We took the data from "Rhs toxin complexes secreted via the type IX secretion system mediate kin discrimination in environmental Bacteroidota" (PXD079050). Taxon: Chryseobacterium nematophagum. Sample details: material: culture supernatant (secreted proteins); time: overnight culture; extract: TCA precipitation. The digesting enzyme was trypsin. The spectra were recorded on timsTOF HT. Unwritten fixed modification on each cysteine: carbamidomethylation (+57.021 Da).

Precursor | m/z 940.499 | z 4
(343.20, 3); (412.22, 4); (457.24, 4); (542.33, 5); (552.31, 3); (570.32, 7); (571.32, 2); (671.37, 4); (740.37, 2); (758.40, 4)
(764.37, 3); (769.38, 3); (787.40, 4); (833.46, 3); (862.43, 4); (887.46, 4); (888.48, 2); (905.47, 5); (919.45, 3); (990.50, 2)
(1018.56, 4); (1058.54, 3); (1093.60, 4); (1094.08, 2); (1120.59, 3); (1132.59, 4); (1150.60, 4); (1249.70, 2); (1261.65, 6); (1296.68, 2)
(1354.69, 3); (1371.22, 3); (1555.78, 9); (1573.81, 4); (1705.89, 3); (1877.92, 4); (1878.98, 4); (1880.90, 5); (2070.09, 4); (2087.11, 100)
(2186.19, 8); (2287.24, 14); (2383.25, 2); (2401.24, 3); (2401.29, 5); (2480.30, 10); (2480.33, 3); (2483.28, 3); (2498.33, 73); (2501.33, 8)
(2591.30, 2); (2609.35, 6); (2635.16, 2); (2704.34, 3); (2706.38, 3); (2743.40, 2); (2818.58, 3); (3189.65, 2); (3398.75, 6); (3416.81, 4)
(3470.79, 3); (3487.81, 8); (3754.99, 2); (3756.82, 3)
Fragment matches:
- y15, 1705.89
- y19, 2087.11
- y20, 2186.19
- y20²⁺, 1093.60
- y21, 2287.24
- y22, 2401.29
- y23, 2498.33
- y23³⁺, 833.46
- y25²⁺, 1371.22
- y29, 3189.65
- y31³⁺, 1120.59
- y32, 3416.81
- y33, 3487.81
- b4, 343.20
- b6, 457.24
- b7, 570.32
- b8, 671.37
- b9, 758.40
- b10, 905.47
- b11, 1018.56
- b13, 1261.65
- b16, 1573.81
- y19-NH3, 2070.09
- y22-H2O, 2383.25
- y23-H2O, 2480.30
- y24-NH3, 2609.35
- y32-H2O, 3398.75
- y33-NH3, 3470.79
- b7-H2O, 552.31
- b10-H2O, 887.46
- b16-H2O, 1555.78
- a7, 542.33
- int(PNTV), 412.22
Plausible peptides:
- SAIAGGITSFIDQPNTVPNAVTQELLANKYEIGAQK (prob. 90%)
PTMs: none
Molecular formula: C166H268N44O55
Theoretical neutral mass: 3757.9527 Da
Explained intensity: 77%
Bonds covered: 15 of 35
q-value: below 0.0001
Protein: Dihydroorotase (D1632_04450, A0A3M7LFV7)
Organism: Chryseobacterium nematophagum
Order taken from the database: S1-I3, D12-Q13, P18-V21, T22-K36